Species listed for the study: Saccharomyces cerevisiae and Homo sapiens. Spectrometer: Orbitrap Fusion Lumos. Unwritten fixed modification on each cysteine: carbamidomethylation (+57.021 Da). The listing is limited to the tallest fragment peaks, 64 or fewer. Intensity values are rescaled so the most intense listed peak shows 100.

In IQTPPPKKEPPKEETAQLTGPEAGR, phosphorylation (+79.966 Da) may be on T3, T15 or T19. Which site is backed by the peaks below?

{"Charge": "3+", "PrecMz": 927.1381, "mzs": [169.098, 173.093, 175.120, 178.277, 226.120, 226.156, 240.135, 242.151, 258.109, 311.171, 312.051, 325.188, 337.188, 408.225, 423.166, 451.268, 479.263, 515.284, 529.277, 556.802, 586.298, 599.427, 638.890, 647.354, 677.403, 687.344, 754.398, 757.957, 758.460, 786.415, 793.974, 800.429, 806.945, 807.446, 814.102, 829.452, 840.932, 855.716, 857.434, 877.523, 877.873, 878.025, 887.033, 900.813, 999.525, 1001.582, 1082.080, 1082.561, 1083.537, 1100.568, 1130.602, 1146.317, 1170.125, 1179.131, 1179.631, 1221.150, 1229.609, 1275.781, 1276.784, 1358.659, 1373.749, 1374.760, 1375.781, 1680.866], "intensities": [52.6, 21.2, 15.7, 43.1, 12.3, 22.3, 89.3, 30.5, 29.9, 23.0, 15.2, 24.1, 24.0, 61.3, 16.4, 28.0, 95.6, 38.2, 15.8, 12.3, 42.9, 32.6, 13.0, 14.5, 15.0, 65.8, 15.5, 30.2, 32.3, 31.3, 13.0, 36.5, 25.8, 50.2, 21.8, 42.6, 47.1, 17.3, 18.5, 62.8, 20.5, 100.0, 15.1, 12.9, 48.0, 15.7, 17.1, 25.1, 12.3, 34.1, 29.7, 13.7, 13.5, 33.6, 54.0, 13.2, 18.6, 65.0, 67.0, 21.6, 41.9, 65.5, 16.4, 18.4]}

The modification resides on T3; written in full, IQT(+79.97)PPPKKEPPKEETAQLTGPEAGR. The modification must be on T3, not on T15, to fit y16^2 at 840.932, y11 at 1100.568 and y22^2 at 1179.131. When tested against y7 at 687.344, y16^2 at 840.932 and y10 at 999.525, the placement at T3 holds and the placement at T19 does not.

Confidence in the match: 99%
Annotation: y1 at 175.120 | b2 at 242.151 | internal EAG at 258.109 | b3-H3PO4 at 325.188 | b3 at 423.166 | y5 at 529.277 | y6 at 586.298 | internal PPPKKE at 677.403 | y7 at 687.344 | y22^3 at 786.415 | y8 at 800.429 | y16^2 at 840.932 | y10 at 999.525 | b9-H3PO4 at 1001.582 | y20^2 at 1082.080 | y11-NH3 at 1083.537 | y11 at 1100.568 | y21^2 at 1130.602 | y22-H2O^2 at 1170.125 | y22^2 at 1179.131 | y22^2 isotope at 1179.631 | y12 at 1229.609 | y13 at 1358.659 | y16 at 1680.866